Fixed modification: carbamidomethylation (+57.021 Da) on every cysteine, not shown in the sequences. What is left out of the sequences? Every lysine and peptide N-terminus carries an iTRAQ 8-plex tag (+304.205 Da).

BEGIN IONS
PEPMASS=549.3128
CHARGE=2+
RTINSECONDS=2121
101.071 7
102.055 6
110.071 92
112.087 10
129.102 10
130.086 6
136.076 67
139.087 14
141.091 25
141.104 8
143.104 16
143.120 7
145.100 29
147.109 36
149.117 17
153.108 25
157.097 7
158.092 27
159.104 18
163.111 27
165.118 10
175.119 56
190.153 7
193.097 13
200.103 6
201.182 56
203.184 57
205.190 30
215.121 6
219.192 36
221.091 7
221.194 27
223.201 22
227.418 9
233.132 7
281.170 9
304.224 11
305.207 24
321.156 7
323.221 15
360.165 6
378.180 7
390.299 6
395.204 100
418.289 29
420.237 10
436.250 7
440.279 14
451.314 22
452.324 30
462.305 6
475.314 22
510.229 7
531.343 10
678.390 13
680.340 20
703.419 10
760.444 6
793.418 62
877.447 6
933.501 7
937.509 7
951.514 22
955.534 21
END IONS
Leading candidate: LGLDGYR
P(correct): 99%
Close rivals: nothing close
Molecular formula: C42[13C]7H80N13[15N]O14 | Precursor mass error: -6.7 ppm | Intensity explained: 28% | Cleavages seen: 6 of 6 | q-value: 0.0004 | From protein: lysozyme (LOC102171764, A0A452GB16) | Residues: 33-39 | Organism: Capra hircus | Precursor neutral mass: 1096.611 Da | Order not shown by the fragments: none
Matched peaks:
175.119	y1
395.204	y3
510.229	y4
680.340	y6
418.289	b1
475.314	b2
703.419	b4
760.444	b5
158.092	y1-NH3
321.156	y2-NH3
378.180	y3-NH3
390.299	a1
112.087	imm R-NH3
136.076	imm Y

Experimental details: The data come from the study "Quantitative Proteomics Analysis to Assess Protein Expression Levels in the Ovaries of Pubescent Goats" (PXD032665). The sample comes from Capra hircus. Recorded for this sample: strain: Anhui white goat; material: ovary; itraq mix: prepubertal and pubertal ovaries. The digestion used trypsin. Which instrument? Q Exactive HF.